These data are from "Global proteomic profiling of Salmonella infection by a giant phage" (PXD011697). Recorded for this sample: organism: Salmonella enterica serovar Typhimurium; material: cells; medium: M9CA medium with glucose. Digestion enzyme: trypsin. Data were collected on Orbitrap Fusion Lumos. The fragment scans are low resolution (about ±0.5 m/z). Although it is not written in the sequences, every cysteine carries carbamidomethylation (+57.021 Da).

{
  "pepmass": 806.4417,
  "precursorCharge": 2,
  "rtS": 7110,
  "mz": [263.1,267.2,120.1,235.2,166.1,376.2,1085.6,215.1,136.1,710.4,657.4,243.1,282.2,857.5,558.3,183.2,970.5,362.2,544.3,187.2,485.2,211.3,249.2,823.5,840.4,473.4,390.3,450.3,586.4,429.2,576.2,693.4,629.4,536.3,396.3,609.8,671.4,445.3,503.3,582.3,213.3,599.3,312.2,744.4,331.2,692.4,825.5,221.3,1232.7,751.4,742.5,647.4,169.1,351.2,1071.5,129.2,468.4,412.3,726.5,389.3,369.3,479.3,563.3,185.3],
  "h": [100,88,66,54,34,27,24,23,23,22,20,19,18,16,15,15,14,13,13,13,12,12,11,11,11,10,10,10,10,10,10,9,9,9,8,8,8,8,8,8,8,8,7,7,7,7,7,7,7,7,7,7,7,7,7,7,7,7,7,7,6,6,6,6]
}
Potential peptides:
  YVLPLASVNQFLTF, firm
Modifications: none
Mass error: -1.2 ppm
Backbone bonds with an ion: 10 of 13
Termini: one end was not made by the enzyme
Stretches of unproven order: Y1-V2, V8-Q10
Fragment annotation: b2+ = 263.1; y2+ = 267.2; Imm-F = 120.1; a2+ = 235.2; y1+ = 166.1; b3+ = 376.2; b10+ = 1085.6; b6+ = 657.4; a5+ = 558.3; y3-H2O+ = 362.2; y2-H2O+ = 249.2; b4+ = 473.4; b5+ = 586.4; a6+ = 629.4; a4+ = 445.3; b7+ = 744.4; b8-H2O+ = 825.5; b11+ = 1232.7; y6-H2O+ = 751.4; b7-H2O+ = 726.5